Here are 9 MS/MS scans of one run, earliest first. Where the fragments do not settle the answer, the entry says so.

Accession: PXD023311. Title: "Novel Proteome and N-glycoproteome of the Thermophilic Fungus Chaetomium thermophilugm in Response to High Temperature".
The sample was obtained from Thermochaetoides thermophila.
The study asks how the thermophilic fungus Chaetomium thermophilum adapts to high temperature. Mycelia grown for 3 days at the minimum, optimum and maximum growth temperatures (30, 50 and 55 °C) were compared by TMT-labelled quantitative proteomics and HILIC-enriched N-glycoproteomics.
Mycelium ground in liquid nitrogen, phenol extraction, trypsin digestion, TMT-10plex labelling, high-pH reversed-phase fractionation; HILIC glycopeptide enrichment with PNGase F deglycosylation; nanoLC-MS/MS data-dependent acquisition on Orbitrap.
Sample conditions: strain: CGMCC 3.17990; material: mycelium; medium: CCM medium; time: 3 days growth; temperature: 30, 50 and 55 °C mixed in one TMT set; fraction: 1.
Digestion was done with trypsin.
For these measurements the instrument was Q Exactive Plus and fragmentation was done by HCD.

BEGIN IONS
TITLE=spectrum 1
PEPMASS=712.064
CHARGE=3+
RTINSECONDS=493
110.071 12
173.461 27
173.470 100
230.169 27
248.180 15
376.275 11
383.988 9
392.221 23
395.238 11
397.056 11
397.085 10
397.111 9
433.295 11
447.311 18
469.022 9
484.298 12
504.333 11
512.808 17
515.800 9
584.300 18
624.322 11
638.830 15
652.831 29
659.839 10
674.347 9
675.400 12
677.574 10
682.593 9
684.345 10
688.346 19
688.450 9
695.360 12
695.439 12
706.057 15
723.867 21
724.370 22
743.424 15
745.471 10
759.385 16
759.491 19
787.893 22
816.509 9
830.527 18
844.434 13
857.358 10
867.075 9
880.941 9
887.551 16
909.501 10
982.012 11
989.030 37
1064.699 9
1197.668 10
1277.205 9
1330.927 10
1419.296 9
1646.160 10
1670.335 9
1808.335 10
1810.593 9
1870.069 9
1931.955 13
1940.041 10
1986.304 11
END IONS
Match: [TMT6plex]-SVAQQH[Carbamidomethyl]TEHAAQIAK[TMT6plex]
Confidence in the match: fair
Precursor neutral mass: 2133.170 Da
Interpreted peaks: 652.83 is b9++; 230.17 is whole tag; 724.37 is b11++ isotope; 787.89 is b12++; 723.87 is b11++; 688.35 is b10++; 759.49 is y5+; 584.30 is b8++; 447.31 is y2+; 830.53 is y6+; 706.06 is prec-H2O+++; 743.42 is b5+; 844.43 is b13++; 484.30 is y7++; 110.07 is imm. H; 376.28 is y1+; 909.50 is y14++; 1197.67 is y9+; 688.45 is y4+

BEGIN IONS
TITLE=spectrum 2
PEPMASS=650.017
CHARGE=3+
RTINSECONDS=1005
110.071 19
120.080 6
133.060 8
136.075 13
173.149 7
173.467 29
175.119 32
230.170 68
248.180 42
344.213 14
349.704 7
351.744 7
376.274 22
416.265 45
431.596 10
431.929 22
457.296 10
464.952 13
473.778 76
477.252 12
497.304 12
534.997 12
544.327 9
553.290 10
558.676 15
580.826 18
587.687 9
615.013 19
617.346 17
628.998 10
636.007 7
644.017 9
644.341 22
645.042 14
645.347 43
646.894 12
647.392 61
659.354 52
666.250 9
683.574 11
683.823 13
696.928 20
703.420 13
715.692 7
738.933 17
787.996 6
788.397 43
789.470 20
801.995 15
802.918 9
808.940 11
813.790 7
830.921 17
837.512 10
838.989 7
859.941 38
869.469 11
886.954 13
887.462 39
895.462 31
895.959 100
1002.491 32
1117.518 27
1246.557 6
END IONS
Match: [TMT6plex]-NLSDEVDDE[Carbamidomethyl]K[TMT6plex]LR
Confidence in the match: fair
Precursor neutral mass: 1947.029 Da
Interpreted peaks: 473.78 is y5++; 230.17 is whole tag; 659.35 is b4+; 416.27 is y4++; 788.40 is b5+; 645.35 is y8++; 887.46 is b6+; 1002.49 is b7+; 175.12 is y1+; 1117.52 is b8+; 644.34 is prec-NH3+++; 580.83 is y7++; 830.92 is b10++; 344.21 is b1+; 457.30 is b2+; 802.92 is y11++; 644.02 is prec-H2O+++; 544.33 is b3+

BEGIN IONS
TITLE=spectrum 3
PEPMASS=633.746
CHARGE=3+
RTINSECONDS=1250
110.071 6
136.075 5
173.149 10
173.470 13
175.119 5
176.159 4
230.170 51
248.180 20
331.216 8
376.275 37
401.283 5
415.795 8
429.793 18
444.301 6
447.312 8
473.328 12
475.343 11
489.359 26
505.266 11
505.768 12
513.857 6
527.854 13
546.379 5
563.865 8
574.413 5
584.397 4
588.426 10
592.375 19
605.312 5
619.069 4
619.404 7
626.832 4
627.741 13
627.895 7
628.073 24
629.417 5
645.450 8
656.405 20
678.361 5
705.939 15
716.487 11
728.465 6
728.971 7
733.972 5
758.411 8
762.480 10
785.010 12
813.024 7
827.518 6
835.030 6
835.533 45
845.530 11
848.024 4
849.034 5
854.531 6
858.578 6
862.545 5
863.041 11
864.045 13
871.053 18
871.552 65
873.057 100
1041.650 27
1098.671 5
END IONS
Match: unassigned
Precursor neutral mass: 1898.216 Da

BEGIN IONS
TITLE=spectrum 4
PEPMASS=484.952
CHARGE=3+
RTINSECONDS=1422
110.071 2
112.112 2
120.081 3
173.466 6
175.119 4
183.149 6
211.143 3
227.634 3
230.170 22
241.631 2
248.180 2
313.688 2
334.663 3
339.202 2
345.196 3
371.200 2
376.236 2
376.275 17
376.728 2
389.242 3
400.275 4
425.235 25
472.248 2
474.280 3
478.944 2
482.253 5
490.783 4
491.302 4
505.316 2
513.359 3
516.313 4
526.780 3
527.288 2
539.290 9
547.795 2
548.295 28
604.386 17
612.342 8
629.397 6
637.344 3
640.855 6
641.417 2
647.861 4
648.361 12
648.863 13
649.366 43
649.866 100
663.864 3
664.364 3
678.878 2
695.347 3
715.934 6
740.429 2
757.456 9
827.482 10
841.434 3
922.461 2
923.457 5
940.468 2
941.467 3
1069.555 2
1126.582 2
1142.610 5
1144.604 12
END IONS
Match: [TMT6plex]-GLLQADLDK[TMT6plex] and a sodium ion in place of a proton (+21.982 Da), position not fixed by the fragments
Confidence in the match: tentative
Precursor neutral mass: 1451.834 Da
Interpreted peaks: 230.17 is whole tag; 604.39 is y3+; 376.28 is y1+; 923.46 is y6-NH3+; 491.30 is y2+; 400.28 is b2+; 474.28 is y2-NH3+; 513.36 is b3+; 641.42 is b4+; 371.20 is y4++; 478.94 is prec-H2O+++; 527.29 is y7++

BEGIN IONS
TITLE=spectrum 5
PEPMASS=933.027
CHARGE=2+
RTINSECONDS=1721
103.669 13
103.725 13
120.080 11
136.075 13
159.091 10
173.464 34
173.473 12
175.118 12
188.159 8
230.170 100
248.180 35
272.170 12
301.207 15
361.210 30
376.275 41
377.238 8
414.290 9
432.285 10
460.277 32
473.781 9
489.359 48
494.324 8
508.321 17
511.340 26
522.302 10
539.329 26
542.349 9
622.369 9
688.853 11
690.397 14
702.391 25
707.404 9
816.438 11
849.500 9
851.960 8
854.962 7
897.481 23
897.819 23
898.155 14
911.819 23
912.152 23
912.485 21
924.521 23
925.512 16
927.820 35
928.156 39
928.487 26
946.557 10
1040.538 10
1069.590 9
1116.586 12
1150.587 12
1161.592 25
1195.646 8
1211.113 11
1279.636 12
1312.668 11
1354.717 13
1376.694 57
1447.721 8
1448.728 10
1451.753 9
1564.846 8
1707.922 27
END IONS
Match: [TMT6plex]-AIQQAAQEVADLK[TMT6plex] plus a sodium ion in place of a proton (+21.982 Da), site not determined
Confidence in the match: good
Protein: fumarate hydratase (CTHT_0012530, G0S168)
Location: 147-159
Protein's organism: Chaetomium thermophilum
Precursor neutral mass: 1864.039 Da
Interpreted peaks: 230.17 is whole tag; 1376.69 is b11+; 489.36 is y2+; 376.28 is y1+; 924.52 is prec-NH3++; 925.51 is y6+; 301.21 is b1+; 542.35 is b3+; 1451.75 is y11+; 414.29 is b2+; 1564.85 is y12+; 1195.65 is y9+

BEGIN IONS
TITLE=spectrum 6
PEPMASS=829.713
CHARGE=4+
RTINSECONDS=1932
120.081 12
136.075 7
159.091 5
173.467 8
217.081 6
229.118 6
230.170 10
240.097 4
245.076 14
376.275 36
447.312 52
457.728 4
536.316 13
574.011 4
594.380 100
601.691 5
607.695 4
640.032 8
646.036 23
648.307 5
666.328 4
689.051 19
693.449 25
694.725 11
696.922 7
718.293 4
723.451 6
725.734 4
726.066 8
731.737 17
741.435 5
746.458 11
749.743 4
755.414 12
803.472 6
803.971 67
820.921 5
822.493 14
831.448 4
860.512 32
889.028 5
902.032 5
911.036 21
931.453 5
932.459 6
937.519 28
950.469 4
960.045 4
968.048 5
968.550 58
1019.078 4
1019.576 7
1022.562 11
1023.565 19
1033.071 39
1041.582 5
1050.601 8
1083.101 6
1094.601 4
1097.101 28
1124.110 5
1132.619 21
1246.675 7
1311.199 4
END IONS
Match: [TMT6plex]-K[TMT6plex]RPLFYEVDITDEQALDEVFAK[TMT6plex] at M+2
Confidence in the match: firm
Mods: a TMT 6/10/11-plex tag on the N-terminus, a TMT 6/10/11-plex tag on K1 and a TMT 6/10/11-plex tag on K22
Calculated monoisotopic mass: 3312.8214 Da
Protein: UDP-glucose 4-epimerase (CTHT_0037640, G0S804)
Location: 55-76
Protein's organism: Chaetomium thermophilum
Precursor neutral mass: 3314.823 Da (M+2 peak)
Interpreted peaks: 594.38 is y3+; 803.97 is b9++; 968.55 is b12++; 447.31 is y2+; 1033.07 is b13++; 376.28 is y1+; 860.51 is b10++; 937.52 is y6+; 1097.10 is b14++; 693.45 is y4+; 646.04 is b12+++; 911.04 is b11++; 1132.62 is b15++; 689.05 is b13+++; 731.74 is b14+++; 245.08 is internal DE; 822.49 is y5+; 536.32 is b9+++; 120.08 is imm. F; 755.41 is b15+++; 746.46 is b8++; 230.17 is whole tag; 1050.60 is y7+; 136.08 is imm. Y; 696.92 is b7++; 1246.68 is b17++; 217.08 is internal TD; 229.12 is internal EV; 1124.11 is b15-NH3++; 902.03 is b11-H2O++; 574.01 is b10+++; 1311.20 is b18++; 831.45 is b17+++; 960.05 is b12-NH3++; 607.70 is b11+++

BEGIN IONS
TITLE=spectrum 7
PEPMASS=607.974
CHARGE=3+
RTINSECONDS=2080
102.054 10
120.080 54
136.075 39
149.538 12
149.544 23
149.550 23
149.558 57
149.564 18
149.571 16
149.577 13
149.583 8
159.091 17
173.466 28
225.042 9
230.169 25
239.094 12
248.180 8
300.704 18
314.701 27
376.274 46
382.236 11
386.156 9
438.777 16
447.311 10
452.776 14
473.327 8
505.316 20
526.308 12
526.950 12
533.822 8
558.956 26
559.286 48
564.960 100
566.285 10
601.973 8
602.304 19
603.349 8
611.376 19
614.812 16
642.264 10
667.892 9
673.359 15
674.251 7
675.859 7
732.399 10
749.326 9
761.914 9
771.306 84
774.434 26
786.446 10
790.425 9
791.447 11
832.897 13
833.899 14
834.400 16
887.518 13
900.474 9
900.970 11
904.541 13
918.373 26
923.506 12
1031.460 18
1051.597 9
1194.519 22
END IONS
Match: [TMT6plex]-RIEYLFPGFWNE with a sodium ion in place of a proton (+21.982 Da) (unlocalised)
Confidence in the match: good
Protein: S-methyl-5'-thioadenosine phosphorylase (CTHT_0044080, G0S904)
Location: 297-308
Protein's organism: Chaetomium thermophilum
Precursor neutral mass: 1820.900 Da
Interpreted peaks: 771.31 is y6+; 120.08 is imm. F; 136.08 is imm. Y; 314.70 is b3++; 774.43 is b4-NH3+; 918.37 is y7+; 230.17 is whole tag; 1194.52 is y9+; 611.38 is b3-NH3+; 602.30 is prec-NH3+++; 1031.46 is y8+; 159.09 is imm. W; 452.78 is b5++; 887.52 is b5-NH3+; 904.54 is b5+; 526.31 is b6++; 102.05 is imm. E; 601.97 is prec-H2O+++; 603.35 is b8++; 674.25 is y5+

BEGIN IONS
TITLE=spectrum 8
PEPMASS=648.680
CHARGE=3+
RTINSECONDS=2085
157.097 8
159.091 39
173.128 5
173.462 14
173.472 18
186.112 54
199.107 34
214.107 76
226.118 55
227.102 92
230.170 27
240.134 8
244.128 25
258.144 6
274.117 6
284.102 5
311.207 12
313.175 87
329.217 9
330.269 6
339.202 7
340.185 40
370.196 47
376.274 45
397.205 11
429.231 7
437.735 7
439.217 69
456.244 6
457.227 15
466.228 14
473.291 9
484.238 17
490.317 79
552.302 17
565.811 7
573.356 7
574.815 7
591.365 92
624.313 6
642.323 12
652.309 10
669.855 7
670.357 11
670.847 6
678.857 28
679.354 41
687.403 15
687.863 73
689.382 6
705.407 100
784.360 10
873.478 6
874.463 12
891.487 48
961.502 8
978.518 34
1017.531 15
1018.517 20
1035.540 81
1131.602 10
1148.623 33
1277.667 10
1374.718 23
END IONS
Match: unassigned
Precursor neutral mass: 1943.018 Da

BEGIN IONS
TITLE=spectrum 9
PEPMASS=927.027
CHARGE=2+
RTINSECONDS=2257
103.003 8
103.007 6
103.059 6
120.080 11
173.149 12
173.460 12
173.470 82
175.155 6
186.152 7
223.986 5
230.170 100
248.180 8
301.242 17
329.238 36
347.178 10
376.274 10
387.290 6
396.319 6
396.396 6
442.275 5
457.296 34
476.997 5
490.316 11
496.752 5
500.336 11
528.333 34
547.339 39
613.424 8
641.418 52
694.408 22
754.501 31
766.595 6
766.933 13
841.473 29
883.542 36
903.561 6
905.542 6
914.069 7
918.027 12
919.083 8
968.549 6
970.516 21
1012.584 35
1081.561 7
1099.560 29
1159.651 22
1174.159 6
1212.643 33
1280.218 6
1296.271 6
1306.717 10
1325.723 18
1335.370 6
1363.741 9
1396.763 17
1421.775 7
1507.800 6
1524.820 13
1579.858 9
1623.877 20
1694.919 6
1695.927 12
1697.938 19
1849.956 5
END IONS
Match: unidentified
Precursor neutral mass: 1852.039 Da